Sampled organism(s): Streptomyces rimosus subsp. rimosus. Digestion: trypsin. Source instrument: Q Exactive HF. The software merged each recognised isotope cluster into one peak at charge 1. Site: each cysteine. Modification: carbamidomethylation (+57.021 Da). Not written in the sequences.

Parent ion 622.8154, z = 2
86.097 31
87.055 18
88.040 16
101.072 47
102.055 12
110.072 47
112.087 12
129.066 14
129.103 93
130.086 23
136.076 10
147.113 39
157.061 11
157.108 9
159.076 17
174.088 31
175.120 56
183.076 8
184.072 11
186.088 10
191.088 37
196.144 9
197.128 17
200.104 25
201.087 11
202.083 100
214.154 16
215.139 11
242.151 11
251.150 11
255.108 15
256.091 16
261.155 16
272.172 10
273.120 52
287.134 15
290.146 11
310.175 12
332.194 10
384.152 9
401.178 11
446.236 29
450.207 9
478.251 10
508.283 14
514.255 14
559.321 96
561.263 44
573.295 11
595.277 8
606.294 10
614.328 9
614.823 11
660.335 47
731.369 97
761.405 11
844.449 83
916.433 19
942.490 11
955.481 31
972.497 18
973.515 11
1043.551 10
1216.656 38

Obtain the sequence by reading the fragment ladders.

Charge 2+ and m/z 622.8154 put the neutral mass of the precursor at 1243.616 Da.

Take water plus a proton (19.018) as the start and read the y series from the C-terminus:
y1 147.113: +128.095 = K
y2 261.155: +114.042 = N
y3 332.194: +71.039 = A
y4 446.236: +114.042 = N
y5 561.263: +115.027 = D
y6 660.335: +99.072 = V
y7 731.369: +71.034 = A
y8 844.449: +113.080 = L/I
y9 972.497: +128.048 = Q
y10 1043.551: +71.054 = A
End of the y ladder to MH+: 201.07 = a gap that may be N + S (this step gives no order)

b series, read from the N-terminus, starting from a proton (1.007):
b2 202.083: +201.076 = a gap that may be N + S (this step gives no order)
b3 273.120: +71.037 = A
b4 401.178: +128.058 = Q
b5 514.255: +113.077 = L/I

Together the steps give [201.076]AQLAVDNANK, with each open stretch written as its mass. L stands for leucine or isoleucine, which have the same mass.

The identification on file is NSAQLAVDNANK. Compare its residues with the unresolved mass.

The gap of 201.076 is NS, calculated 201.075.
Its calculated mass is 1243.616 Da, and the precursor gives 1243.616.

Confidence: very high
Ions assigned:
202.083 b2
731.369 y7
129.103 y1-H2O
844.449 y8
273.120 b3
101.072 Q immonium
660.335 y6
561.263 y5
147.113 y1
955.481 y9-NH3
174.088 a2
86.097 L/I immonium
446.236 y4
200.104 internal AQ
130.086 y1-NH3
87.055 a1
972.497 y9
159.076 internal SA
214.154 internal QL-CO
256.091 b3-NH3
88.040 D immonium
261.155 y2
255.108 b3-H2O
287.134 internal SAQ
514.255 b5
242.151 internal QL
401.178 b4
184.072 b2-H2O
186.088 internal NA
332.194 y3
1043.551 y10
478.251 y9-NH3²⁺
384.152 b4-NH3